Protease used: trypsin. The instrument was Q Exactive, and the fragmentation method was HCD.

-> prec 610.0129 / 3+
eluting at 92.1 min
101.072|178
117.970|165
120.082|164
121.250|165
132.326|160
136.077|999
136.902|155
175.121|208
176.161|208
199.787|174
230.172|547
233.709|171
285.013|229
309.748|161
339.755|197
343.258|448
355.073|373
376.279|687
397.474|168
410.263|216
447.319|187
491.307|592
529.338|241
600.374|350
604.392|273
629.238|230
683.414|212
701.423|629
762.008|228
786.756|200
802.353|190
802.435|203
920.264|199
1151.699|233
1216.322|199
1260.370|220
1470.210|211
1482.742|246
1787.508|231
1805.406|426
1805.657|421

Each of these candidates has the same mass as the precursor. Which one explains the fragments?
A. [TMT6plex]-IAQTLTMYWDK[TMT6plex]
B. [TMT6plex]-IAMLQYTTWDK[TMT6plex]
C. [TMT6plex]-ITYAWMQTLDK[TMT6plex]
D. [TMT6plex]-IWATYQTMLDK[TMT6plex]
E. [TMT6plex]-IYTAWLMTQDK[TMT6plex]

D, peptide [TMT6plex]-IWATYQTMLDK[TMT6plex]. b and y ions with a match: 3 for A, 3 for B, 4 for C, 7 for D and 3 for E.

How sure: 99%
Peaks accounted for: imm. Q at 101.072, imm. Y at 136.077, intact tag at 230.172, b1 at 343.258, y1 at 376.279, y2 at 491.307, b2 at 529.338, b3 at 600.374, y3 at 604.392, b4-H2O at 683.414, b4 at 701.423